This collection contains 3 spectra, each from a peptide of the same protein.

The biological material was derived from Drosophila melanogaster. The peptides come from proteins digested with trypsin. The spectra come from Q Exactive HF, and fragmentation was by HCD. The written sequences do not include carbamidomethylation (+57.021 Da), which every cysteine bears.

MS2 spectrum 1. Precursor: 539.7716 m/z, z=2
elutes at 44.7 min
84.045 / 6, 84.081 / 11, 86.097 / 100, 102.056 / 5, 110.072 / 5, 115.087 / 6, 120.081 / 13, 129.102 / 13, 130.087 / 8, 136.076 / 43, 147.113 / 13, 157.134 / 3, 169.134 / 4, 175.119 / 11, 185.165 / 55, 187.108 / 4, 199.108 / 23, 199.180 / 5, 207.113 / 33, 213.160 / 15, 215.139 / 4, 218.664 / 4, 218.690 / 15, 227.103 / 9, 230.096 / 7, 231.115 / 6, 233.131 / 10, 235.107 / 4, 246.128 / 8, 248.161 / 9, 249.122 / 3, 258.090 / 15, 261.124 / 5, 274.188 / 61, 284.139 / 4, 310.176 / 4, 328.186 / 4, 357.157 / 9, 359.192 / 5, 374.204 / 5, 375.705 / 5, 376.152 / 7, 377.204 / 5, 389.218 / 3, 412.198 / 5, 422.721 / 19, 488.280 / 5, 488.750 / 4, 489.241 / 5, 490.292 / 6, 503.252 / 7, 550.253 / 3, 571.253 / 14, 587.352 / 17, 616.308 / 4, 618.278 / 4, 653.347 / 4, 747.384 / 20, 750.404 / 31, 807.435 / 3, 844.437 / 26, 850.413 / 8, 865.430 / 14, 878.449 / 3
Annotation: immonium Y = 136.076; y(1) = 175.119; a(2) = 207.113; b(2) = 235.107; y(2) = 274.188; internal-PCV = 357.157; y(3) = 389.218; y(7) 2+ = 422.721; y(4) = 488.280; internal-PCVVD = 571.253; y(5) = 587.352; y(6) = 747.384; y(7) = 844.437
Leading candidate: AYPCVVDVR, 0.99

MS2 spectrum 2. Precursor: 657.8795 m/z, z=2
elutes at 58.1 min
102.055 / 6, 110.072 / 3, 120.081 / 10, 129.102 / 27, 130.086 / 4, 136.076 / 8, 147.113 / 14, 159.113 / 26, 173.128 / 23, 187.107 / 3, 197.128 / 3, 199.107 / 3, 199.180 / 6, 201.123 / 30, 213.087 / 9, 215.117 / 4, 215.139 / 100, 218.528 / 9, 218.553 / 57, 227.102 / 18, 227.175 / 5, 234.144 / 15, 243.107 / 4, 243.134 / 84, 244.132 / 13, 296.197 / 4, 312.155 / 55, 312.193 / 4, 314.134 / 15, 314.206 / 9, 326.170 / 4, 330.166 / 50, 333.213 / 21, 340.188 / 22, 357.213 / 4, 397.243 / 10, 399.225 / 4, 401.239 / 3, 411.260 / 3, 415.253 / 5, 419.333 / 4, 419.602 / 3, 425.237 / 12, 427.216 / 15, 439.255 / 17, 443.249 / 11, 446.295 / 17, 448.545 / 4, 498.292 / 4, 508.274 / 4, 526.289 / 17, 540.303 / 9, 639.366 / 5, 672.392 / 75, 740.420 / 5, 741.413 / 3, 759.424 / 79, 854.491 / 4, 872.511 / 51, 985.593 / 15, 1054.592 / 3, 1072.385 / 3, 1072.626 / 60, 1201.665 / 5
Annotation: immonium E = 102.055; y(1)-H2O = 129.102; y(1)-NH3 = 130.086; y(1) = 147.113; internal-VS-CO = 159.113; internal-SL-CO = 173.128; internal-VS = 187.107; internal-PE-CO = 199.107; internal-LL-CO = 199.180; internal-SL = 201.123; a(2) = 215.139; internal-PE = 227.102; internal-LL = 227.175; y(2) = 234.144; b(2) = 243.134; internal-SLL-H2O = 296.197; b(3)-H2O = 312.155; internal-SPE = 314.134; internal-SLL = 314.206; b(3) = 330.166; y(3) = 333.213; internal-PEI = 340.188; internal-SLLS = 401.239; internal-LLSP = 411.260; a(4) = 415.253; b(4)-H2O = 425.237; internal-LSPE = 427.216; internal-PEIV = 439.255; b(4) = 443.249; y(4) = 446.295; internal-PEIVS = 526.289; y(6) = 672.392; b(7) = 740.420; y(7)-H2O = 741.413; y(7) = 759.424; y(8)-H2O = 854.491; y(8) = 872.511; y(9) = 985.593; y(10) = 1072.626; y(11) = 1201.665
Leading candidate: IESLLSPEIVSK, 0.99

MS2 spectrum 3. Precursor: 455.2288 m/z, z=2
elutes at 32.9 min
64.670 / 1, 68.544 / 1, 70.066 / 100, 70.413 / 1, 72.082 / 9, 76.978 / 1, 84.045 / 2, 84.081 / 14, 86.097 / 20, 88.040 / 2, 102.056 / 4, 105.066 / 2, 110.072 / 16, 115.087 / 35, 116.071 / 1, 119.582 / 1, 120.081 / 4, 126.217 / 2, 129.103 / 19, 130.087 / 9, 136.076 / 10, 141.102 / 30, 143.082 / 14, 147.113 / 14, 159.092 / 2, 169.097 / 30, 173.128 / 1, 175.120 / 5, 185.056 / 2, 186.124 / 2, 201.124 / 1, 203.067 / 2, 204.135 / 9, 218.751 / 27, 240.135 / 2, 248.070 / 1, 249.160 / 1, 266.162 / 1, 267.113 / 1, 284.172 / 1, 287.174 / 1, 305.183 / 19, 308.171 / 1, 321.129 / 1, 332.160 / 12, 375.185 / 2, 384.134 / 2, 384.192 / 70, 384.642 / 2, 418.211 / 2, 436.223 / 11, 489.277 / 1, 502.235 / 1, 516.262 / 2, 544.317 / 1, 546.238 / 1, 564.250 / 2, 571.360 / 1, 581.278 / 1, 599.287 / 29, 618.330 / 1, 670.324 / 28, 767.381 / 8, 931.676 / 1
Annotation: immonium P = 70.066; immonium K-NH3 = 84.081; a(2) = 115.087; y(1)-H2O = 129.103; y(1)-NH3 = 130.087; immonium Y = 136.076; internal-AP-CO = 141.102; b(2) = 143.082; y(1) = 147.113; internal-AP = 169.097; y(2)-H2O = 186.124; y(2) = 204.135; b(3) = 240.135; y(3)-H2O = 287.174; y(3) = 305.183; internal-PAY = 332.160; y(7)-H2O 2+ = 375.185; y(7) 2+ = 384.192; y(4)-H2O = 418.211; y(4) = 436.223; internal-PAYMT = 564.250; y(5)-H2O = 581.278; y(5) = 599.287; y(6) = 670.324; y(7) = 767.381
Leading candidate: AAPAYMTGK, 0.99

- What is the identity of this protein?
  Hydroxysteroid dehydrogenase-like protein 2 (Hsdl2, Q9VB10).

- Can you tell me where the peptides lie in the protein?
  AYPCVVDVR (67-75), IESLLSPEIVSK (311-322), AAPAYMTGK (380-388).

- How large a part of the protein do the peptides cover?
  7% of the protein: 30 of 412 residues.